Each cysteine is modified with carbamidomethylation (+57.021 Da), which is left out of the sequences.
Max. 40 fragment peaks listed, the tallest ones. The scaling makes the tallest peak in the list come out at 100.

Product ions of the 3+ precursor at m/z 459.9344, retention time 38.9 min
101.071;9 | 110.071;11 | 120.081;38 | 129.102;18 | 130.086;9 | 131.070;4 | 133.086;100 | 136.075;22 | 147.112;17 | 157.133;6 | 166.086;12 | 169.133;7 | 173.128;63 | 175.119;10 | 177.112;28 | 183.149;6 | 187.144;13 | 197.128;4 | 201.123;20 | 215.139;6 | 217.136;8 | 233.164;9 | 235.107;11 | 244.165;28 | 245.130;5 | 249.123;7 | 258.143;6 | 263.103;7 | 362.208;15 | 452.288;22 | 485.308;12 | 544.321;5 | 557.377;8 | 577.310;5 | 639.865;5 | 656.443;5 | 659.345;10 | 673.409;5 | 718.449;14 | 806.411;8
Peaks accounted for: imm Q at 101.07; imm H at 110.07; imm F at 120.08; y1-H2O at 129.10; y1-NH3 at 130.09; y1 at 147.11; a2 at 169.13; b2 at 197.13; y2-NH3 at 258.14; y4 at 485.31; y11^2+ at 639.87
Peptide call: VPFEHGLLPIQK [90%]
Modified residues: none | Monoisotopic mass: 1376.7816 Da | Precursor mass error: -0.2 ppm | Bond coverage: 4 of 11 | Order not shown by the fragments: F3-L8, P9-Q11

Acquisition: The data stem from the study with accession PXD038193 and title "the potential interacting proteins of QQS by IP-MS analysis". The sample comes from Arabidopsis thaliana. The study looks for proteins that interact with QQS in Arabidopsis anthers at flower stages 12-15. Anthers from plants overexpressing tagged QQS (35S:QQS-Flag or 35S:QQS-GFP) and from wild type were immunoprecipitated with anti-FLAG or anti-GFP and analysed by MS. Wild type serves as the background control for each tag. Sample details: material: anthers; time: flower stage 12-15; genotype: QQS overexpression (35S:QQS-Flag); extract: anti-FLAG immunoprecipitation. Digestion protease: trypsin. Instrument used: LTQ. Fragmentation used: HCD.